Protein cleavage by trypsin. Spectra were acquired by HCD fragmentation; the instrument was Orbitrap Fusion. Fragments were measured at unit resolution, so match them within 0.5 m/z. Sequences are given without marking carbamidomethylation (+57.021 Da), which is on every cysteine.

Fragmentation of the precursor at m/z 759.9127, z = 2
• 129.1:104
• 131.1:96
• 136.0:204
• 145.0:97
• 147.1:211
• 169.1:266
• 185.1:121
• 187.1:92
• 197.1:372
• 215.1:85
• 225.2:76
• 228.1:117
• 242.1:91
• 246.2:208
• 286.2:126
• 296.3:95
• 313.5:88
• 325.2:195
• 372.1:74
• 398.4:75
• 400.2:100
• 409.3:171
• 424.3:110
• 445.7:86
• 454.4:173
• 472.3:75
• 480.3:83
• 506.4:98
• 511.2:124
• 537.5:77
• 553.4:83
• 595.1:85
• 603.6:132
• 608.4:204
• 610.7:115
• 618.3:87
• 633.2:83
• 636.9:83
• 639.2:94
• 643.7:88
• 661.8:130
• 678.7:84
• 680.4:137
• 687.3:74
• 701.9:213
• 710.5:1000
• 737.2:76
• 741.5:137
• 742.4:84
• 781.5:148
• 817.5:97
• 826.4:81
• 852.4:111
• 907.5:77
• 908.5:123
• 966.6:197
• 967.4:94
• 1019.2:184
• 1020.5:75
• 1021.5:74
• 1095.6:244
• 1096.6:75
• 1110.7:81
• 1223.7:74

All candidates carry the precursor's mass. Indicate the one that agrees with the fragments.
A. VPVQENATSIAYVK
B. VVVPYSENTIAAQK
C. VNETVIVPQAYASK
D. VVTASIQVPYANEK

Pick A, VPVQENATSIAYVK. Matched b and y ions by option: 17 for A, 2 for B, 3 for C and 3 for D.

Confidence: 99%
What each peak is:
147.1,y1 +K
246.2,y2 +V
409.3,y3 +Y
480.3,y4 +A
680.4,y6 +SI
781.5,y7 +T
852.4,y8 +A
966.6,y9 +N
1095.6,y10 +E
1223.7,y11 +Q
661.8,y12 2+ +V
710.5,y13 2+ +P
197.1,b2 +VP
296.3,b3 +V
424.3,b4 +Q
553.4,b5 +E
1110.7,b11
129.1,y1-H2O
228.1,y2-H2O
908.5,b9-H2O
169.1,a2
136.0,imm(Y)
967.4,y9 iso1
1096.6,y10 iso1